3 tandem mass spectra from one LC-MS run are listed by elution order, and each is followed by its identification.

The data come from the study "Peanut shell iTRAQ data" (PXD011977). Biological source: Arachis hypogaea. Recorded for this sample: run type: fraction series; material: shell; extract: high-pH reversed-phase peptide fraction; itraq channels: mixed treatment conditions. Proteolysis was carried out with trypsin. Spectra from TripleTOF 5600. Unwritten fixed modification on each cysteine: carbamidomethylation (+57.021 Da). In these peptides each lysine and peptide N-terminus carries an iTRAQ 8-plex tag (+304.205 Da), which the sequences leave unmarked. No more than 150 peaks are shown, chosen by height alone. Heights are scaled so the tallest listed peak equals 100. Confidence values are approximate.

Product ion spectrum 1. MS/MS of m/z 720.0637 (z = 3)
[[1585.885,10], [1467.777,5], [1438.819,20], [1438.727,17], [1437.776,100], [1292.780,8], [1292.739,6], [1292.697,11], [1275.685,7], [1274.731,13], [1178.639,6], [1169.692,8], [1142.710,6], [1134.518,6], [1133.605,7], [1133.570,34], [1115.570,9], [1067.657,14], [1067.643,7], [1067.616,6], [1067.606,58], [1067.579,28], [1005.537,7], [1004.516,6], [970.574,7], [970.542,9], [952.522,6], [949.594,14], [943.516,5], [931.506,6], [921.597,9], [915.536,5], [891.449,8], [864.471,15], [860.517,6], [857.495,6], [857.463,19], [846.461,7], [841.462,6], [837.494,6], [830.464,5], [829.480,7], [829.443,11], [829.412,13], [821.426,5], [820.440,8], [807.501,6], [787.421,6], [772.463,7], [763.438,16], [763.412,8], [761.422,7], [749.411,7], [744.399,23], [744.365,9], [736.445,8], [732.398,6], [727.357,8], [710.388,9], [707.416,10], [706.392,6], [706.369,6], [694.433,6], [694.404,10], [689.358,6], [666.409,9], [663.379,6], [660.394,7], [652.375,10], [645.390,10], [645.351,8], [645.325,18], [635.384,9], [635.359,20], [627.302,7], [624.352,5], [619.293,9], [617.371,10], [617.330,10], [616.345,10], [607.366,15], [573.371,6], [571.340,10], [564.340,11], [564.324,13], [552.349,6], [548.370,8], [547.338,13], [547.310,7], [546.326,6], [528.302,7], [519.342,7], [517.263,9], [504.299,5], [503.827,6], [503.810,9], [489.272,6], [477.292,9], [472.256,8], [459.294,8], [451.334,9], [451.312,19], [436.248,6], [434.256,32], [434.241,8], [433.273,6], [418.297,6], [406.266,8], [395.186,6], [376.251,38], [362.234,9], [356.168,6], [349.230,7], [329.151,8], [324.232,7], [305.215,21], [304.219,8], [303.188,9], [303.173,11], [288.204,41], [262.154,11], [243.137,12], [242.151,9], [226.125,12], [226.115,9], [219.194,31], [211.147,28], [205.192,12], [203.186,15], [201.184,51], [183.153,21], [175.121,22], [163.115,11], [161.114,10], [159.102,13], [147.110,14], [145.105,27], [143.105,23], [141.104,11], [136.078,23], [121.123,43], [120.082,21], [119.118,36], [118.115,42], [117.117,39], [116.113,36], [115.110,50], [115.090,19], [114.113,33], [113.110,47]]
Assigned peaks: {"113.110": "reporter", "114.113": "reporter", "115.110": "reporter", "116.113": "reporter", "117.117": "reporter", "118.115": "reporter", "119.118": "reporter", "175.121": "y1", "288.204": "y2", "376.251": "b1", "459.294": "b2-18", "477.292": "b2", "517.263": "y4", "546.326": "b3-18", "564.324": "b3", "616.345": "y5", "635.359": "b4", "706.392": "b5", "744.399": "y6", "761.422": "y14^2", "763.412": "b6", "846.461": "b7-18", "857.495": "y7", "864.471": "b7", "943.516": "b8-18", "970.574": "y8", "1067.606": "y9", "1178.639": "y10-17", "1274.731": "y11-18", "1275.685": "y11-17", "1292.739": "y11"}
Candidate peptides:
* ATSAAGTPQPLLQVNDLR isolated at M+2 (prob. 98%)
Chemical formula: C86[13C]7H158N27[15N]O30; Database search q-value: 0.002

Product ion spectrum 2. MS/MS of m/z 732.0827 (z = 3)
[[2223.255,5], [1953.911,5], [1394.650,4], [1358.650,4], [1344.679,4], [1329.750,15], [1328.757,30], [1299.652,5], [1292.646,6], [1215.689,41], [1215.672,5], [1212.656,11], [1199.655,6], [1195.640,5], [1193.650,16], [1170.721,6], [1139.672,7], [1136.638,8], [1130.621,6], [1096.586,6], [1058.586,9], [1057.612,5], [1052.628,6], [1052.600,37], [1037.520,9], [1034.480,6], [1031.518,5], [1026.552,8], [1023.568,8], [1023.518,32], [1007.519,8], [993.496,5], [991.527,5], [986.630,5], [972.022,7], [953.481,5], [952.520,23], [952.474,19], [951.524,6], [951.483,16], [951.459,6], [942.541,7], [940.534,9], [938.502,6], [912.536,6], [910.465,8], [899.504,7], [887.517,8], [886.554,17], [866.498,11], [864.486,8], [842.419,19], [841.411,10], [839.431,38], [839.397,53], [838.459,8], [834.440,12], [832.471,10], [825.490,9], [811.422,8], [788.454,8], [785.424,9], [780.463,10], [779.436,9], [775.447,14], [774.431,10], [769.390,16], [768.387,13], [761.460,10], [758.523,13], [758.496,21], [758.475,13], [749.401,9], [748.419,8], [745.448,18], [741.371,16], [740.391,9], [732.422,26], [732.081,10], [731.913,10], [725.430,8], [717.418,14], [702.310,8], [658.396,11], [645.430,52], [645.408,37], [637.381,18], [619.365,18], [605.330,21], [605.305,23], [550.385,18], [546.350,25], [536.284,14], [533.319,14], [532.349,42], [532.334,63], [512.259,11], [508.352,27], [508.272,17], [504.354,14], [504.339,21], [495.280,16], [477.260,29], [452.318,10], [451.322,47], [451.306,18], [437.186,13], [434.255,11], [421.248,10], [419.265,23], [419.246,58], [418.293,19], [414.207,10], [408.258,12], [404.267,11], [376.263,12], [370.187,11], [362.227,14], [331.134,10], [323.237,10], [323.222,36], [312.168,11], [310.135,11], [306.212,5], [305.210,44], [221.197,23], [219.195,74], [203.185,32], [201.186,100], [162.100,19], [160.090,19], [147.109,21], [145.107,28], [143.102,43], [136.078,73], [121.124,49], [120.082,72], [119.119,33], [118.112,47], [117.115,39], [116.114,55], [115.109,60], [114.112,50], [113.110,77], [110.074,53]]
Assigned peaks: {"110.074": "imm(H)", "113.110": "reporter", "114.112": "reporter", "115.109": "reporter", "116.114": "reporter", "117.115": "reporter", "118.112": "reporter", "119.119": "reporter", "136.078": "imm(Y)", "451.322": "y1", "477.260": "b2", "508.352": "y2", "605.330": "b3", "619.365": "y3-18", "637.381": "y3", "740.391": "a4", "768.387": "b4", "769.390": "b4 iso1", "774.431": "y4", "834.440": "b13-18^2", "839.431": "b5", "887.517": "y5", "952.520": "b6", "1136.638": "b8", "1170.721": "y8", "1193.650": "b9"}
Candidate peptides:
* GDQYAIALGLLHEGK isolated at M+1 (prob. 99%)
Chemical formula: C85[13C]14H161N25[15N]2O28; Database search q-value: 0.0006

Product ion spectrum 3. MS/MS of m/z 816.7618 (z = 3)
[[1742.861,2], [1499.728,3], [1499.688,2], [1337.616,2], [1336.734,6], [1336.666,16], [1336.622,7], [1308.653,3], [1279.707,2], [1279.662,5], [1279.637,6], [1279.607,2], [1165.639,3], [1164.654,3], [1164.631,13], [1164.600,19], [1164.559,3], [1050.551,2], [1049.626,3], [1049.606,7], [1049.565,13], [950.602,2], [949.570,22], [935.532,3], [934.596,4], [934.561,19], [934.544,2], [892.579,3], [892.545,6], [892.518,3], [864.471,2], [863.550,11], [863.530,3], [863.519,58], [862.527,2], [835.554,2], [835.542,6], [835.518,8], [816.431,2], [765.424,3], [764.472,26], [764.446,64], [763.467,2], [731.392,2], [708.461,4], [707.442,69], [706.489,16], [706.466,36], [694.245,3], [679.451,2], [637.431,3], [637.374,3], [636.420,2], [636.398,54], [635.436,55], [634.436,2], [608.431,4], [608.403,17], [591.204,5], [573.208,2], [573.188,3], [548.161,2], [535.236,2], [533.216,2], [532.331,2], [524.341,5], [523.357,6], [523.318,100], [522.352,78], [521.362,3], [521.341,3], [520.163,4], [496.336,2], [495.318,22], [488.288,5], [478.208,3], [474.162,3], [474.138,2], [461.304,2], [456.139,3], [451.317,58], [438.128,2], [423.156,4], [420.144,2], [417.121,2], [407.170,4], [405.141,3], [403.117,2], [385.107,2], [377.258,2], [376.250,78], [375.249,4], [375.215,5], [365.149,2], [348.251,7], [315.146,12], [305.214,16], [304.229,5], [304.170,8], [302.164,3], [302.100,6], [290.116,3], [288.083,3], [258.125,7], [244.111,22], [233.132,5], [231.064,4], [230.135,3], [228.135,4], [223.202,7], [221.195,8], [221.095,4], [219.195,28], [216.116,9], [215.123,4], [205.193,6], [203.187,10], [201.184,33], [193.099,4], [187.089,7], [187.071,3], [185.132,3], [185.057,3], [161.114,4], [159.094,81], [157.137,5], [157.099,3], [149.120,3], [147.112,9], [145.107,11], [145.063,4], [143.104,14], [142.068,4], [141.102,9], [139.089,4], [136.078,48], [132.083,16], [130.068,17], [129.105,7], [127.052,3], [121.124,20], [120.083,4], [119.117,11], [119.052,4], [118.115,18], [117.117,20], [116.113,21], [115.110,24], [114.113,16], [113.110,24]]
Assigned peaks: {"113.110": "reporter", "114.113": "reporter", "115.110": "reporter", "116.113": "reporter", "117.117": "reporter", "118.115": "reporter", "119.117": "reporter", "136.078": "imm(Y)", "159.094": "imm(W)", "187.071": "int. AD", "228.135": "int. AGV", "288.083": "int. DN[Deamidated]G", "348.251": "a1", "376.250": "b1", "407.170": "int. YGW", "417.121": "int. ADDN[Deamidated]", "451.317": "y1", "478.208": "int. YGWA", "495.318": "a2", "522.352": "y2", "523.318": "b2", "523.357": "y2 iso1", "608.403": "a3", "635.436": "y3", "636.398": "b3", "706.466": "y4", "707.442": "b4", "764.472": "b5", "863.519": "b6", "892.545": "y5", "934.561": "b7", "949.570": "y6", "1049.606": "b8", "1164.631": "b9", "1165.639": "b9 iso1", "1279.637": "b10", "1336.666": "b11", "1499.728": "b12"}
Candidate peptides:
* AFIAGVADDN[Deamidated]GYGWAIAK (prob. 99%)
Chemical formula: C99[13C]14H170N26[15N]2O32; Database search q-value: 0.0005